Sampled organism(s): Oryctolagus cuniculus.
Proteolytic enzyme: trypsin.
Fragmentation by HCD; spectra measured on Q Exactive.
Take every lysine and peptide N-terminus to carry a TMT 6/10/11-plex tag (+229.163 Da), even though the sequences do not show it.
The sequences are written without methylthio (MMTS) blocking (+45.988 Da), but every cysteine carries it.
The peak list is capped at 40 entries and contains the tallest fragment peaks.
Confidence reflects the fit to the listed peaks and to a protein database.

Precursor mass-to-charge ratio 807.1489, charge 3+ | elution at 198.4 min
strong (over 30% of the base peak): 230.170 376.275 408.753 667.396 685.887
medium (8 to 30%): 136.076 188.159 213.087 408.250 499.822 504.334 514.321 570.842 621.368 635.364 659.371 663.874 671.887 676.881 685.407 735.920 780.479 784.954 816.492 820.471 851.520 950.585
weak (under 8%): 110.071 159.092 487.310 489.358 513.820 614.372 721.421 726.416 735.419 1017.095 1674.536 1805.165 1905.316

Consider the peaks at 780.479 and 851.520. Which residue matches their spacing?
Delta = 71.041; match: alanine (A) (residue mass 71.037).

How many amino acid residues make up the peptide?
15 amino acid residues.

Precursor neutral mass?
2418.425 Da, where the mass equals 3 times (m/z − 1.00728).

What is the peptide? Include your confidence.
NKDPLNETVVALYQK
Est. probability: 0.99

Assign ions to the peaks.
b3++ 408.75; tag ion 230.17; y1 376.28; y3 667.40; b8++ 685.89; y2 504.33; b7++ 635.36; y5 851.52; y6 950.59; immonium Y 136.08; b6++ 570.84; y4 780.48; b3 816.49; b8-H2O++ 676.88; b10++ 784.95; b9++ isotope 735.92; int DP 213.09; b11++ 820.47; b5++ 513.82; y2-NH3 487.31; b9-H2O++ 726.42; b9++ 735.42

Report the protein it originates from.
Myosin-7 (MYH7, P04461), residues 161 to 175 (shared; other genes: 1).

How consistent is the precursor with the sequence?
Error +6.5 ppm vs. calculated m/z 807.1436.